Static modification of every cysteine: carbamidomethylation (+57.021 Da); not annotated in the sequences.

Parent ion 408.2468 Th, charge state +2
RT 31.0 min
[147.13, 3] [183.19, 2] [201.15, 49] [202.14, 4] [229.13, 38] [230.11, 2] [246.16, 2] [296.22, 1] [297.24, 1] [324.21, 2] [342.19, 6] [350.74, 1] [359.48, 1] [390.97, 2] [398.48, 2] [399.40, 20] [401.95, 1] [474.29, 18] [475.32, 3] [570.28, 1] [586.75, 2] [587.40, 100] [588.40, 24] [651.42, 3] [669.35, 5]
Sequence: DLIDLVK
How sure: 0.99
Modifications: none | Intensity explained: 91% | Backbone bonds with an ion: 4 of 6 | Neutral mass: 814.479 Da | Order not fixed by the main ion series: D1-L2, D4-L5
Assigned peaks:
147.13,y1
201.15,a2
229.13,b2
246.16,y2
324.21,b3-18
399.40,precursor-18^2
474.29,y4
475.32,y4+i
587.40,y5
588.40,y5+i
651.42,b6-18
669.35,b6

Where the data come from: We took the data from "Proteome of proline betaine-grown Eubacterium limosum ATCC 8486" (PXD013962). The sample was prepared from Eubacterium limosum. Sample conditions: strain: ATCC 8486; material: cells; medium: defined medium with 50 mM proline betaine; treatment: growth substrate proline betaine. Cleaved with trypsin. These spectra were measured on Orbitrap Fusion. Expect fragment mass errors of up to 0.5 m/z.